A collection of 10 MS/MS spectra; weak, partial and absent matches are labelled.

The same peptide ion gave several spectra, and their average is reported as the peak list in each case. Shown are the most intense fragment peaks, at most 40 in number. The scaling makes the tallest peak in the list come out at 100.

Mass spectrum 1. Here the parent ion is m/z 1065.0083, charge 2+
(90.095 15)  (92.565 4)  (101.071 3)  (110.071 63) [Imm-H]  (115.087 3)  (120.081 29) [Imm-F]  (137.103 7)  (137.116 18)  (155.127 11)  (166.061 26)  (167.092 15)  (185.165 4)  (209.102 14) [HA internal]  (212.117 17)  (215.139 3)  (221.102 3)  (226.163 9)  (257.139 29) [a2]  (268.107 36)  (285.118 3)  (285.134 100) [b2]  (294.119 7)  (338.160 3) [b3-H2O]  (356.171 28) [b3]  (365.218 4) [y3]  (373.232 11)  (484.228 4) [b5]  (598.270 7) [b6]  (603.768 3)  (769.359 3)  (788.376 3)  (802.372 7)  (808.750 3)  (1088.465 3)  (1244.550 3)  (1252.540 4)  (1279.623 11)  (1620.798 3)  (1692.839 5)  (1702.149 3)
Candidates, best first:
#1 FHAGANVGCGR(cam)D(cam)H(cam)T(cam)LFAK (fairly confident)
PTMs: carbamidomethylation on R11, carbamidomethylation on D12, carbamidomethylation on H13 and carbamidomethylation on T14; Formula: C91H137N31O27S

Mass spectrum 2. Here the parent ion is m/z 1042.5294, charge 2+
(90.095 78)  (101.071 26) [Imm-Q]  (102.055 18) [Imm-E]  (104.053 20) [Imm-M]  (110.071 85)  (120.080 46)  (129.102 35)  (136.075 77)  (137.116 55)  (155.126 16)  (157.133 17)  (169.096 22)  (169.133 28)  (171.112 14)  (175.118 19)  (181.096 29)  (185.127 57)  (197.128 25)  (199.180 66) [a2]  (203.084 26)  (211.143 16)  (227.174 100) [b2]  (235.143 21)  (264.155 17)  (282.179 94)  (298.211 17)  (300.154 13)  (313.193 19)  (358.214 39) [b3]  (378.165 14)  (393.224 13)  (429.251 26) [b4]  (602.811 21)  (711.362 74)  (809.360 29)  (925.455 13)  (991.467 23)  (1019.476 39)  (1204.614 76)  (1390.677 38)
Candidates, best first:
#1 LLMAIGEPVM(cam)VDTAQEPR(cam) (tentative)

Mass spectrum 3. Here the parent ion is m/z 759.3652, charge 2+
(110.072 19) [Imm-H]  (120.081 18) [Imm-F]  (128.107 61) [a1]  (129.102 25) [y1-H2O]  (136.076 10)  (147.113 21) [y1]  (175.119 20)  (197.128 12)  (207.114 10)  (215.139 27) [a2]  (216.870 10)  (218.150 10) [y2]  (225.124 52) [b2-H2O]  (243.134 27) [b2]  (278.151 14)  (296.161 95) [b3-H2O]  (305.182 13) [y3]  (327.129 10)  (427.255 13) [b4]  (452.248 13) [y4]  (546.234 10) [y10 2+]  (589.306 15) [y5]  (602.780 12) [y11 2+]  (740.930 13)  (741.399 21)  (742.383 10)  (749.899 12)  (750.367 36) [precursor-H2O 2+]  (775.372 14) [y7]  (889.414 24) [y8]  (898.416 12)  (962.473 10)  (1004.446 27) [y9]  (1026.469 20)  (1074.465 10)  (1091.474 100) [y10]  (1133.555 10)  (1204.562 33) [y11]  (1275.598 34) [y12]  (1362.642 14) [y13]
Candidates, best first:
#1 (ac)-ISALSDNGEHFSAK (confident)
PTMs: acetylation on the N-terminus; Formula: C65H100N18O24

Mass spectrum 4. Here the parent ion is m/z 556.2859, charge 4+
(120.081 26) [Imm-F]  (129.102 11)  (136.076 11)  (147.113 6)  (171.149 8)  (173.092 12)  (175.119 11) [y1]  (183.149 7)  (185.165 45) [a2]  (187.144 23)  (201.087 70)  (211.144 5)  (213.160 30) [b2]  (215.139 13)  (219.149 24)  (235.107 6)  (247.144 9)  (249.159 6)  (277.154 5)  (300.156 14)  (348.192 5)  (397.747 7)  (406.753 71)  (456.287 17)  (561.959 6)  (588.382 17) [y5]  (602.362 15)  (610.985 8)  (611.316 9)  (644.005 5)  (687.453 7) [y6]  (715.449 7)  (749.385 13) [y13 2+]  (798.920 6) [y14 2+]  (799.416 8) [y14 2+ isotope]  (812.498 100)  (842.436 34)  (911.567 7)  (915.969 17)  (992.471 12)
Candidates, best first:
#1 IVVFS(ph)VSNHEEDVVTALKR (fairly confident)
PTMs: phosphorylation on S5; Formula: C95H157N26O33P

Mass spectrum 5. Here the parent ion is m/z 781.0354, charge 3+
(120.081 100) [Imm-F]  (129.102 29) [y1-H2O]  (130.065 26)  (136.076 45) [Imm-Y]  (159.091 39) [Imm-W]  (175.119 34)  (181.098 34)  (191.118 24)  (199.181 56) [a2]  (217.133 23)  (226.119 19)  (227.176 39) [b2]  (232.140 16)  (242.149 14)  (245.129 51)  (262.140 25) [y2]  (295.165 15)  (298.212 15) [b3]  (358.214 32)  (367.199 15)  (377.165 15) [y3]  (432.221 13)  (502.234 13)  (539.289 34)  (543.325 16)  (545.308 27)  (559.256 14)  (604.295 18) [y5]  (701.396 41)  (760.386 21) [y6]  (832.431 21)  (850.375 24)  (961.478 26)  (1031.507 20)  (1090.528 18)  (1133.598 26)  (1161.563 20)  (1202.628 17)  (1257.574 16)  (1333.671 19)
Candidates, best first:
#1 LLAYNC(cam)SPSFNWQK(fo)NLDDK (tentative)
#2 LLAYNC(cam)SPS(fo)FNWQKNLDDK (doubtful)
#3 LLAYNC(cam)S(fo)PSFNWQKNLDDK (doubtful)
The doubt is over which residue is modified.

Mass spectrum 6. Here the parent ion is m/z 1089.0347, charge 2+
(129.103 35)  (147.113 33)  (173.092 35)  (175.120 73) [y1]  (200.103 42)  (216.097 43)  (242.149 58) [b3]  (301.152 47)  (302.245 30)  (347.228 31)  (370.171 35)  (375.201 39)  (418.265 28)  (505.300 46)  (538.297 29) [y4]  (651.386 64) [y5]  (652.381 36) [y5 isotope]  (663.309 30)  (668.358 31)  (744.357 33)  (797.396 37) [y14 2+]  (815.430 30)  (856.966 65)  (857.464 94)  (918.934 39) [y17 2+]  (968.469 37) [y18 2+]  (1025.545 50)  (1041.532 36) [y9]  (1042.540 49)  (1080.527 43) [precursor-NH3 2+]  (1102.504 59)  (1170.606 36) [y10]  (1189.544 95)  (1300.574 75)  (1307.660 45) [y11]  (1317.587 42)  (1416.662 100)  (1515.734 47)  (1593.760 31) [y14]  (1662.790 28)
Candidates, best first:
#1 AGIVGADGQTHQ(deam)GAFDLSYLR (fairly confident)
PTMs: deamidation on Q12; Formula: C95H145N27O32

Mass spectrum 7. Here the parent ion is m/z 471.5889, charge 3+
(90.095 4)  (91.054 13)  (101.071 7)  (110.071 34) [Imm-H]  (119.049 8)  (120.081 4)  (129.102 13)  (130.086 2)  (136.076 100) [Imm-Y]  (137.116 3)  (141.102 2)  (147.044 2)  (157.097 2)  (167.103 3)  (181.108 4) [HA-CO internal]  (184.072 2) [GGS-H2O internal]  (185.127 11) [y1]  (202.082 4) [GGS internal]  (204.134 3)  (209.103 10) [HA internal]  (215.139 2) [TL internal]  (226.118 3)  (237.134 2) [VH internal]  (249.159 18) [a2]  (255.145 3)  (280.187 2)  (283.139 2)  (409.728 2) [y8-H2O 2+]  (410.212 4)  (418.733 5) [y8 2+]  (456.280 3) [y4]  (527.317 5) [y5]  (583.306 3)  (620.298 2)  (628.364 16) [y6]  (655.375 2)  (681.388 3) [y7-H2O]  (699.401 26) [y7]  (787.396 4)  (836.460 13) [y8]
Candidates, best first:
#1 YLGGSVHATAGTLR(+10) (fairly confident)
PTMs: a heavy SILAC label on R14; Formula: C55[13C]6H99N15[15N]4O19

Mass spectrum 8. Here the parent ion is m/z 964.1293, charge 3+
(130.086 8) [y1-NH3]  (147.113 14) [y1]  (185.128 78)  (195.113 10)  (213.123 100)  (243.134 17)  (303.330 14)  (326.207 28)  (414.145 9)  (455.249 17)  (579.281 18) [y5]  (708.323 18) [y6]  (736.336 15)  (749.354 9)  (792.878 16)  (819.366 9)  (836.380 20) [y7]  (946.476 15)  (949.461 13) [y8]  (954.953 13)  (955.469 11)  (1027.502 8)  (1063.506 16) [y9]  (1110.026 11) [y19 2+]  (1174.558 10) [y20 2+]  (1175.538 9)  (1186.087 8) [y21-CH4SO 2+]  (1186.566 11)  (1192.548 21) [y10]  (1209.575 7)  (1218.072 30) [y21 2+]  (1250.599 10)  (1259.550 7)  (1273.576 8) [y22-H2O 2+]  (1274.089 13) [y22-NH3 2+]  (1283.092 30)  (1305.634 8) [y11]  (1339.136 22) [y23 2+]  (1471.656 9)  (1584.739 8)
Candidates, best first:
#1 (carb)-AVIESENSAERDQLLENLQEGM(ox)EVK (confident)
PTMs: carbamylation on the N-terminus and oxidation on M22; Formula: C118H196N34O48S

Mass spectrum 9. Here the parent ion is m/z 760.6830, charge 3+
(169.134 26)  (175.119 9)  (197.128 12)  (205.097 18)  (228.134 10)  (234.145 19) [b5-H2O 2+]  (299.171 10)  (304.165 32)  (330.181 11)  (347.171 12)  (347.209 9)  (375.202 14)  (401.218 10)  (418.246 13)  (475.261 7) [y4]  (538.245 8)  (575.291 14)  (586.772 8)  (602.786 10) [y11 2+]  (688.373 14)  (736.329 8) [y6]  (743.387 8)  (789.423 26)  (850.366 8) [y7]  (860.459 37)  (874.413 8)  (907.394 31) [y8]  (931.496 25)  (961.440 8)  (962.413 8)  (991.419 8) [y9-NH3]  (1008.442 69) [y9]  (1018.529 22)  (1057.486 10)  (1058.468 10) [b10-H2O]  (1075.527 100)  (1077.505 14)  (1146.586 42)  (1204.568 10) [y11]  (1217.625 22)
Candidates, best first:
#1 ISARGM(ox)GE(cam)SNPVTGNTC(cam)DNVK (tentative)
#2 (cam)-ISARGM(ox)GESNPVTGNTC(cam)DNVK (tentative)
The doubt is over which residue is modified.

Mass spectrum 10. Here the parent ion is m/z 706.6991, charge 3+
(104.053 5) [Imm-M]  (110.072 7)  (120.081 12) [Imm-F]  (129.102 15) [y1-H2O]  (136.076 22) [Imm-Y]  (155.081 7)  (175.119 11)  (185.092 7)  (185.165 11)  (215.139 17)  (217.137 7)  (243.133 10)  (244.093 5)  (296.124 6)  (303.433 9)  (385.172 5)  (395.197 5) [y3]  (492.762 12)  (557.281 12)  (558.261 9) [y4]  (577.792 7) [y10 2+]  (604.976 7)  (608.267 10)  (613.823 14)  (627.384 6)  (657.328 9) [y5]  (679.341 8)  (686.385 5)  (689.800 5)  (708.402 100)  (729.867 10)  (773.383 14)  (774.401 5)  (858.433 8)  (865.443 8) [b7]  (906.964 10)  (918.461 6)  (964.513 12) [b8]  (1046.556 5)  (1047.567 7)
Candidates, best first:
#1 FEEKFLAVPSEALVYTM(ox)K (fairly confident)
PTMs: oxidation on M17; Formula: C99H152N20O29S

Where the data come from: The sample comes from Escherichia coli. Frag. method: HCD.